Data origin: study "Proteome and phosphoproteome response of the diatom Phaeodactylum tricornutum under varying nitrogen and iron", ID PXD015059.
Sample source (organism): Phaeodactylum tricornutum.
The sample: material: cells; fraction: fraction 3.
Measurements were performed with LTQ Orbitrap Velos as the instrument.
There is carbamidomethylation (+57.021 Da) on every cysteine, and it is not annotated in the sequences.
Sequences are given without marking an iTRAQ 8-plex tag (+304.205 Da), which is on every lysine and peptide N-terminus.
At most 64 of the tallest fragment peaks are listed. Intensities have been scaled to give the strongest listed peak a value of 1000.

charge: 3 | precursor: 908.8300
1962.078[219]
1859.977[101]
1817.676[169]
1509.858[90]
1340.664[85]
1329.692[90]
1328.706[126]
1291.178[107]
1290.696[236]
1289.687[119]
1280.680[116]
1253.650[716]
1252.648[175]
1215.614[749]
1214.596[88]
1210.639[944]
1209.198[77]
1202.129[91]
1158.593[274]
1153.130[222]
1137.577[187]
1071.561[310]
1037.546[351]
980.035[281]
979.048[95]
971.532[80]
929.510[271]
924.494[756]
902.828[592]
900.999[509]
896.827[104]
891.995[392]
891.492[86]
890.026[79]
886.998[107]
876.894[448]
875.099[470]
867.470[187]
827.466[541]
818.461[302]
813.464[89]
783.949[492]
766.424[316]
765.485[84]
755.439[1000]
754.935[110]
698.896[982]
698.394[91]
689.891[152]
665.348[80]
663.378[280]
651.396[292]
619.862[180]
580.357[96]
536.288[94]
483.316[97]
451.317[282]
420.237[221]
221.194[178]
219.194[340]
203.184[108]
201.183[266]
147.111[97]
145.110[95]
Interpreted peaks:
* 451.317 = y1 +K
* 580.357 = y2 +E
* 651.396 = y3 +A
* 766.424 = y4 +D
* 867.470 = y5 +T
* 924.494 = y6 +G
* 1071.561 = y7 +F
* 536.288 = y7^2+
* 1158.593 = y8 +S
* 1215.614 = y9 +G
* 1328.706 = y10 +L
* 1153.130 = y17^2+
* 420.237 = b1 +D
* 483.316 = b3^2+ +KI
* 619.862 = b6^2+ +GSE
* 663.378 = b7^2+ +S
* 698.896 = b8^2+ +A
* 1509.858 = b9 +L
* 755.439 = b9^2+
* 783.949 = b10^2+ +G
* 827.466 = b11^2+ +S
* 900.999 = b12^2+ +F
* 929.510 = b13^2+ +G
* 980.035 = b14^2+ +T
* 1037.546 = b15^2+ +D
* 1137.577 = b17^2+ +AE
* 689.891 = b8-H2O^2+
* 818.461 = b11-H2O^2+
* 891.995 = b12-H2O^2+
* 902.828 = prec-H2O^3+
* 1329.692 = y10 isotope
Candidate sequences:
  DKIGSESALGSFGTDAEK	0.99
Modifications: only the fixed ones
Molecular formula: C97[13C]21H194N29[15N]3O40
Theoretical neutral mass: 2723.4746 Da
Cleavages seen: 14 of 17
Residues whose order the peaks leave open: K2-I3, G4-E6